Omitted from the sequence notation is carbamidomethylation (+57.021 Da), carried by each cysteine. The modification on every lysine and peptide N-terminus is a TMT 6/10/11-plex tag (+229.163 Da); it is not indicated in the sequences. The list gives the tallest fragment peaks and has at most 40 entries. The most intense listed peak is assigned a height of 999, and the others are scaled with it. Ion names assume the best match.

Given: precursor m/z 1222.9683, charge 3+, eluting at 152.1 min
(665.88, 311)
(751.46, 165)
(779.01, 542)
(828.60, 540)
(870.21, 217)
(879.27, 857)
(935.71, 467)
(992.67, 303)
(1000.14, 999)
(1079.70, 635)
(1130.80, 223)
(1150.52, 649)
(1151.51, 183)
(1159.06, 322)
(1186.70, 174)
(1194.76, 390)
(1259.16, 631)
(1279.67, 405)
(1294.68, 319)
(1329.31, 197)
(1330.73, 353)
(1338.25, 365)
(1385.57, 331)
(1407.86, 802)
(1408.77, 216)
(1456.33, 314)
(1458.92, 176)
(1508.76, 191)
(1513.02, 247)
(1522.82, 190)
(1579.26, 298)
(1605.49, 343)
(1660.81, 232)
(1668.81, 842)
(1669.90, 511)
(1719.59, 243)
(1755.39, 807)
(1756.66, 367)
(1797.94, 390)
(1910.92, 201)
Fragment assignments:
y7 751.46
y9 992.67
y10 1079.70
y11 1150.52
y12 1279.67
y14 1407.86
y15 1508.76
y16 1668.81
y17 1797.94
y18 1910.92
y25 2+ 1456.33
y26 2+ 1513.02
y28 2+ 1605.49
b8 1330.73
b8 2+ 665.88
b10 2+ 779.01
b11 2+ 828.60
b13 2+ 935.71
b14 2+ 1000.14
b16 2+ 1130.80
b17 2+ 1159.06
b18 2+ 1194.76
b19 2+ 1259.16
b20 2+ 1294.68
b21 2+ 1338.25
b23 2+ 1458.92
b25 2+ 1522.82
b26 2+ 1579.26
b12-H2O 2+ 870.21
b21-H2O 2+ 1329.31
y8 or b12 2+ 879.27
b27 2+ or y29-H2O 2+ 1660.81
y11 13C 1151.51
y14 13C 1408.77
Proposed peptide: VEGQLGCKPEVTIECTGAEASIQAGIYATR - 99%
Modified residues: only the fixed ones; Calculated mass: 3665.8799 Da; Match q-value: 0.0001; Protein: Sorbitol dehydrogenase (SORD, Q00796); Position in protein: 236-265; Organism: Homo sapiens

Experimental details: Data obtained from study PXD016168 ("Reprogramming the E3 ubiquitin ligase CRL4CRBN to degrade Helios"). Source species: Homo sapiens. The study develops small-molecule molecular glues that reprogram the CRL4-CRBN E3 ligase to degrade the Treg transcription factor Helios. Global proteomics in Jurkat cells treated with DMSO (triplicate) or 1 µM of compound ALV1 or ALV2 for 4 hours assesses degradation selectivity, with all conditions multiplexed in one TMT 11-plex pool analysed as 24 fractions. Sample conditions: run type: fraction series; strain: Jurkat; material: cells; health: T-cell acute lymphoblastic leukemia cell line; time: 4 hours; tmt channels: vehicle (DMSO) x3, ALV1 1 µM, ALV2 1 µM; fraction: 8. Peptides were produced with trypsin as the protease. Note that the data were acquired on Orbitrap Fusion Lumos with CID fragmentation. Low-resolution MS/MS; allow 0.5 m/z on fragment masses.